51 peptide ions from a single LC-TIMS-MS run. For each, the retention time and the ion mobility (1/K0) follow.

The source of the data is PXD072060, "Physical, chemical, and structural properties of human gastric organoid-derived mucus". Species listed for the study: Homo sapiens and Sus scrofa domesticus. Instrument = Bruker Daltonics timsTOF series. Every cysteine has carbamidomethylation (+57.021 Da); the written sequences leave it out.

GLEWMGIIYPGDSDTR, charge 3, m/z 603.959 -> 1/K0 0.787, RT 56.1 min
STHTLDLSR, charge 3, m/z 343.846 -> 1/K0 0.696, RT 14.6 min
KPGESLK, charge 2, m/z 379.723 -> 1/K0 0.725, RT 2.4 min
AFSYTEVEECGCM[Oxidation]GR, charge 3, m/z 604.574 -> 1/K0 0.807, RT 34.0 min
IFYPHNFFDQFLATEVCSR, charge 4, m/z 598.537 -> 1/K0 0.844, RT 66.3 min
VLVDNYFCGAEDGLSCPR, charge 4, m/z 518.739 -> 1/K0 0.790, RT 44.6 min
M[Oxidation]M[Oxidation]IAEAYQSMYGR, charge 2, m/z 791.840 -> 1/K0 0.971, RT 29.2 min
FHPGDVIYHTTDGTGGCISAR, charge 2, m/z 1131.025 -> 1/K0 1.167, RT 33.6 min
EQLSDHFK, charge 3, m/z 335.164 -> 1/K0 0.664, RT 15.6 min
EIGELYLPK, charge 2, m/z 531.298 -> 1/K0 0.834, RT 36.1 min
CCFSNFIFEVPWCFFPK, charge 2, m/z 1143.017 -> 1/K0 1.186, RT 82.6 min
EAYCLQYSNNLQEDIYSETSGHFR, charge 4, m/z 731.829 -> 1/K0 0.919, RT 52.8 min
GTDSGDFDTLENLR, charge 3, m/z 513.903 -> 1/K0 0.776, RT 36.9 min
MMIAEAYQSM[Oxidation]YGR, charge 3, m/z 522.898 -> 1/K0 0.798, RT 32.6 min
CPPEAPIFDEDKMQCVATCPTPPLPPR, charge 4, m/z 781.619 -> 1/K0 0.897, RT 49.6 min
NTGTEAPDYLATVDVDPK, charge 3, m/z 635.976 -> 1/K0 0.867, RT 39.2 min
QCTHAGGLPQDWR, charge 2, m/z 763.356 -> 1/K0 0.955, RT 23.5 min
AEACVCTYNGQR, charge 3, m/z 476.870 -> 1/K0 0.743, RT 14.3 min
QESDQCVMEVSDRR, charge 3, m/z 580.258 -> 1/K0 0.811, RT 19.3 min
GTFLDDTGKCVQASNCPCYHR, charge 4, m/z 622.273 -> 1/K0 0.808, RT 29.9 min
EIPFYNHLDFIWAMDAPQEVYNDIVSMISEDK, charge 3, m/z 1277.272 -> 1/K0 1.137, RT 93.2 min
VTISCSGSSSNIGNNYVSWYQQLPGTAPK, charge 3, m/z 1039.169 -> 1/K0 1.015, RT 50.9 min
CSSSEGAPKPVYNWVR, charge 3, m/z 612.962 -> 1/K0 0.820, RT 31.4 min
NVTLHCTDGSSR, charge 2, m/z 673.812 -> 1/K0 0.911, RT 10.4 min
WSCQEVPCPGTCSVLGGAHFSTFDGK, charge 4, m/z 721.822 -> 1/K0 0.931, RT 48.4 min
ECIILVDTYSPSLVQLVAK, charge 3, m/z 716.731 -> 1/K0 0.930, RT 63.4 min
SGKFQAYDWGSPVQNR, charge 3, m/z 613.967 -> 1/K0 0.774, RT 32.8 min
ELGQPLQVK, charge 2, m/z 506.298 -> 1/K0 0.799, RT 23.0 min
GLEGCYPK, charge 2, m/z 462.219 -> 1/K0 0.773, RT 15.2 min
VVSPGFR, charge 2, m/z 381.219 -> 1/K0 0.718, RT 15.8 min
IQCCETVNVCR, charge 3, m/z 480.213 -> 1/K0 0.753, RT 18.8 min
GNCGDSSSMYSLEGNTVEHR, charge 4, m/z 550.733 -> 1/K0 0.770, RT 26.7 min
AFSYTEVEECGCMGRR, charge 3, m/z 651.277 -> 1/K0 0.839, RT 32.3 min
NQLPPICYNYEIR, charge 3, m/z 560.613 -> 1/K0 0.768, RT 40.6 min
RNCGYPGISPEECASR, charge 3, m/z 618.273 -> 1/K0 0.761, RT 22.1 min
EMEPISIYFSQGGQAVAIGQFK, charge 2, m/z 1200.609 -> 1/K0 1.230, RT 59.9 min
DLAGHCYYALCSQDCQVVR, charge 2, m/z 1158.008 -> 1/K0 1.183, RT 35.7 min
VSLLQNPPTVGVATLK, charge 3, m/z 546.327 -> 1/K0 0.803, RT 46.4 min
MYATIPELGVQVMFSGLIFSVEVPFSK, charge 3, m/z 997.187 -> 1/K0 1.145, RT 93.1 min
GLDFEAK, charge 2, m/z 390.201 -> 1/K0 0.723, RT 19.3 min
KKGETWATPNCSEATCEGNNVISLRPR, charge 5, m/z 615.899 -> 1/K0 0.828, RT 40.9 min
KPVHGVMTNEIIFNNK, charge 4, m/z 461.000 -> 1/K0 0.756, RT 33.5 min
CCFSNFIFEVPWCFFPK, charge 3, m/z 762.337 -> 1/K0 0.973, RT 82.7 min
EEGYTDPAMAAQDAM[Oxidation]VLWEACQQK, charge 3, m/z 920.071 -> 1/K0 1.066, RT 61.1 min
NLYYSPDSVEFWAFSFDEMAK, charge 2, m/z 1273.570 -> 1/K0 1.244, RT 73.7 min
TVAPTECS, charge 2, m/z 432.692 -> 1/K0 0.729, RT 8.0 min
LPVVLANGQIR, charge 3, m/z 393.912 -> 1/K0 0.727, RT 35.7 min
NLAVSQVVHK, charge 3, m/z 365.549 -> 1/K0 0.667, RT 20.9 min
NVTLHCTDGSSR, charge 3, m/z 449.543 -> 1/K0 0.742, RT 10.4 min
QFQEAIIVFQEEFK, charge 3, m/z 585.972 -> 1/K0 0.829, RT 60.3 min
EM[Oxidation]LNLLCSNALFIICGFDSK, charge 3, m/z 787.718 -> 1/K0 0.972, RT 72.7 min